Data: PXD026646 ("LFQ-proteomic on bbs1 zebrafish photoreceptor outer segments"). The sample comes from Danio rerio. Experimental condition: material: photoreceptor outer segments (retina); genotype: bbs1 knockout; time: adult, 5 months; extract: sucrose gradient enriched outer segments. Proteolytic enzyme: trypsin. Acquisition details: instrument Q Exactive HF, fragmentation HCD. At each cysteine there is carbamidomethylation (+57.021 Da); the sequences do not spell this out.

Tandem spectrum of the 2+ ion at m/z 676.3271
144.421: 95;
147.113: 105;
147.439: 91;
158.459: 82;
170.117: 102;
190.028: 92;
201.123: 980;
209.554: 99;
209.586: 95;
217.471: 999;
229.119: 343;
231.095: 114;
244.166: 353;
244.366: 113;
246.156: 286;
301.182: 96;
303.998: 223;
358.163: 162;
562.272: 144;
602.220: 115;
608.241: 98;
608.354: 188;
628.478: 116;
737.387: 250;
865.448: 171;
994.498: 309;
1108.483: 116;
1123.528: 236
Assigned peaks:
y(1)+ +K: 147.113
y(2)+ +P: 244.166
y(5)+ +LNH: 608.354
y(6)+ +E: 737.387
y(7)+ +Q: 865.448
y(8)+ +E: 994.498
y(9)+ +E: 1123.528
y(9)++: 562.272
b(2)+ +DI: 229.119
b(3)+ +E: 358.163
b(9)+: 1108.483
a(2)+: 201.123
Peptide candidates: {"DIEEQELNHPK": "99%"}
Matched intensity: 54%
Protein's organism: Danio rerio
Order taken from the database: D1-I2, L7-H9